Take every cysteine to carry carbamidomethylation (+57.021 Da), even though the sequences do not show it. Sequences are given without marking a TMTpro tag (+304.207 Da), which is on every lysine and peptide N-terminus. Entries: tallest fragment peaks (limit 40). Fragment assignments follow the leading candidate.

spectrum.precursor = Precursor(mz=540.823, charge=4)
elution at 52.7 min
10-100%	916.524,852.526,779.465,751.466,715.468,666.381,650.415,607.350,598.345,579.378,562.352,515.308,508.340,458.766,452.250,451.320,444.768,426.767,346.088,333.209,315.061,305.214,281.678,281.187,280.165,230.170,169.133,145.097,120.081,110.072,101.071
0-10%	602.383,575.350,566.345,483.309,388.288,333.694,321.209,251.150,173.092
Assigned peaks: y1 at 451.320, b5²⁺ at 458.766, imm H at 110.072, b6²⁺ at 515.308, b4 at 779.465, b8²⁺ at 607.350, b8-H2O²⁺ at 598.345, y2 at 579.378, y2-NH3 at 562.352, b4-CH4SO at 715.468, whole tag at 305.214, b3 at 666.381, int TA-CO at 145.097, b5 at 916.524, y3 at 650.415, b5-CH4SO at 852.526, imm Q at 101.071, b1 at 452.250, y4 at 751.466, y2-NH3²⁺ at 281.678, b3-CH4SO at 602.383, int IH at 251.150, int TA at 173.092
Interpretation: M[+15.9949]ITIHLPSPVTAQK [0.99]
Calculated monoisotopic mass: 2159.2633 Da | Intensity explained: 73% | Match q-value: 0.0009 | Species: Homo sapiens | Order not shown by the fragments: I2-T3, P7-S8, P9-V10

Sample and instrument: Origin (species): Homo sapiens. Experimental condition: strain: PC3; fraction: 18. Proteins were digested with trypsin. Acquired on Q Exactive with HCD.